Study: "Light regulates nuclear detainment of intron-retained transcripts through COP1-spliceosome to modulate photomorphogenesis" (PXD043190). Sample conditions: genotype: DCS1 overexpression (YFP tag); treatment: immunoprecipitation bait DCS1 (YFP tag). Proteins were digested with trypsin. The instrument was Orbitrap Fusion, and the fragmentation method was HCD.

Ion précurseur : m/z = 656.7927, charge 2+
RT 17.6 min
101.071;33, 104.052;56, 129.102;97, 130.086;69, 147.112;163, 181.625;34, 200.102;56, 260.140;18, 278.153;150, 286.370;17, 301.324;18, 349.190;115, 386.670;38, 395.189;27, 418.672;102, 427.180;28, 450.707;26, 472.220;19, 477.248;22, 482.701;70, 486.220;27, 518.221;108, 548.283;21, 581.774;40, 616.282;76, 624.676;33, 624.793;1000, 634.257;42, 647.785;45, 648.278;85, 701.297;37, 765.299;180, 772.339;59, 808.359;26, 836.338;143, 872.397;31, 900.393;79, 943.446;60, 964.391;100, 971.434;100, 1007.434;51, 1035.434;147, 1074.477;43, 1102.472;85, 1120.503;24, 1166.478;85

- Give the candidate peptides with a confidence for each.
  RSM(ox)EGGMAQAMK, 0.95

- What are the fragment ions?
  101.071 = Q immonium | 104.052 = M immonium | 129.102 = y1-H2O | 130.086 = y1-NH3 | 147.112 = y1 | 200.102 = internal AQ | 260.140 = y2-H2O | 278.153 = y2 | 349.190 = y3 | 418.672 = b8²⁺ | 477.248 = y4 | 482.701 = b9²⁺ | 518.221 = b10²⁺ | 548.283 = y5 | 624.793 = prec-CH4SO²⁺ | 634.257 = b6 | 647.785 = prec-H2O²⁺ | 648.278 = prec-NH3²⁺ | 765.299 = b7 | 772.339 = b8-CH4SO | 836.338 = b8 | 900.393 = b9-CH4SO | 964.391 = b9 | 971.434 = b10-CH4SO | 1007.434 = a10 | 1035.434 = b10 | 1102.472 = b11-CH4SO | 1166.478 = b11

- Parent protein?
  Nucleic acid-binding protein (MGN6.19, F4JXC2), residues 306 to 317 (not unique: other genes encoding it, 4).